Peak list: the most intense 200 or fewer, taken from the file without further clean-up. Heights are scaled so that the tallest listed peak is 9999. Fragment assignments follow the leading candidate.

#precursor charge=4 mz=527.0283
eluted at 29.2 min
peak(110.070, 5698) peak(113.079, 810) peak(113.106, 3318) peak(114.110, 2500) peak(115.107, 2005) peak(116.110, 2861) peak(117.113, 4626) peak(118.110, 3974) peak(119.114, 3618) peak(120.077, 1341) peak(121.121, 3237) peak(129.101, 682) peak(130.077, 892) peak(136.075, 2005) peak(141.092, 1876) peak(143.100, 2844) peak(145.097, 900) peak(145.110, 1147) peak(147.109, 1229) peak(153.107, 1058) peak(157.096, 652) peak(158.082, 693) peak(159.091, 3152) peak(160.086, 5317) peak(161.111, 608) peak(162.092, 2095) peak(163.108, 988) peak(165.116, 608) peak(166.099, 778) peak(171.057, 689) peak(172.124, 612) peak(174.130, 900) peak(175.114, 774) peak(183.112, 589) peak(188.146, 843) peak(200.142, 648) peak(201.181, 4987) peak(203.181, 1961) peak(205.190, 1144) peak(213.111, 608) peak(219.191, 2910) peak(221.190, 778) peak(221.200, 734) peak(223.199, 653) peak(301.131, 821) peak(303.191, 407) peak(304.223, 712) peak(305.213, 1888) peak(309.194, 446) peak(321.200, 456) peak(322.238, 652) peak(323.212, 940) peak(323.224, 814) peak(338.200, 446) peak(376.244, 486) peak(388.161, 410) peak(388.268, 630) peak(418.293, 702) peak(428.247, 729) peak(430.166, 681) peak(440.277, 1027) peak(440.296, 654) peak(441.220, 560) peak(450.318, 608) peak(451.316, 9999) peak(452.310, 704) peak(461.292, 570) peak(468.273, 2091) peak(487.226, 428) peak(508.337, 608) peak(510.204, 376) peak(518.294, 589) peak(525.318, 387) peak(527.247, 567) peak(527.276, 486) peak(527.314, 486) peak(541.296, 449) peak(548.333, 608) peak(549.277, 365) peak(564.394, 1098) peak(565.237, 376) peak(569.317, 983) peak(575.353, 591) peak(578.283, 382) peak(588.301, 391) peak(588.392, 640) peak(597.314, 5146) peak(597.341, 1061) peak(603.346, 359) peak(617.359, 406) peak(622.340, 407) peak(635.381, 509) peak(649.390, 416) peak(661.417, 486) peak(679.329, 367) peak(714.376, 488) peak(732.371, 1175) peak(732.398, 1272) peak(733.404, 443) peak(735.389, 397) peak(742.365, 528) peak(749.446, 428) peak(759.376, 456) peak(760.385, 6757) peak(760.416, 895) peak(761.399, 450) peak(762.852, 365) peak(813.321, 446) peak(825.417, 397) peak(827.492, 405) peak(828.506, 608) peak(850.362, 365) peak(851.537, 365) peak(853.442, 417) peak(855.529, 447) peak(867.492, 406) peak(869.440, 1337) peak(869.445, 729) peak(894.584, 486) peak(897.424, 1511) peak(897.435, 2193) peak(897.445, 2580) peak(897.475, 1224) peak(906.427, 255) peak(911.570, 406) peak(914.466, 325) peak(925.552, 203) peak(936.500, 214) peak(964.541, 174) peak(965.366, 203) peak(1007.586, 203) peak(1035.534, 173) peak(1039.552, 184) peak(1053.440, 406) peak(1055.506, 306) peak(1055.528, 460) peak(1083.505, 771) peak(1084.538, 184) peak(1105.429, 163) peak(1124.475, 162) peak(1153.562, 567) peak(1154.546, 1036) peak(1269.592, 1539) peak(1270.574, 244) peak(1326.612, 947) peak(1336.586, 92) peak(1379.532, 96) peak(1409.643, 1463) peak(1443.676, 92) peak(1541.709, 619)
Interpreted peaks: 110.070 is imm. H | 113.106 is reporter ion | 114.110 is reporter ion | 115.107 is reporter ion | 116.110 is reporter ion | 117.113 is reporter ion | 118.110 is reporter ion | 119.114 is reporter ion | 121.121 is reporter ion | 136.075 is imm. Y | 159.091 is imm. W | 305.213 is whole tag | 440.277 is a1 | 451.316 is y1 | 468.273 is b1 | 510.204 is internal HWAD | 564.394 is y2 | 569.317 is a2 | 597.314 is b2 | 661.417 is y3-NH3 | 732.398 is a3 | 733.404 is a3 M+1 | 742.365 is b3-H2O | 760.385 is b3 | 869.440 is a4 | 897.445 is b4 | 1083.505 is b5 | 1154.546 is b6 | 1269.592 is b7 | 1326.612 is b8 | 1409.643 is b9-H2O | 1541.709 is b10
Peptide call: [iTRAQ8plex]-YEYHWADGTNIK[iTRAQ8plex], 99%
Modifications: an iTRAQ 8-plex tag on the N-terminus and an iTRAQ 8-plex tag on K12
Calculated mass: 2104.0839 Da
Explained intensity: 48%
Neutral mass: 2104.084 Da

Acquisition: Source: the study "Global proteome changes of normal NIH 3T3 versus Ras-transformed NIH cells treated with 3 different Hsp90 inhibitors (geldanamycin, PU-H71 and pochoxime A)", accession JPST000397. Material from Mus musculus was analysed. Cell pellets after 24 h inhibitor or DMSO treatment; tryptic digestion, iTRAQ 8-plex labelling, peptide fractionation, LC-MS/MS on TripleTOF 5600, quantification with ProteinPilot. Recorded for this sample: material: cultured fibroblast cells; time: 24 h treatment; medium: DMEM with 10% fetal bovine serum; mixed in run: normal NIH-3T3 and Ras-transformed NIH-3T3 cells treated with vehicle (DMSO), geldanamycin, PU-H71 or pochoxime A. Proteolysis was carried out with trypsin. Instrument used: TripleTOF 5600.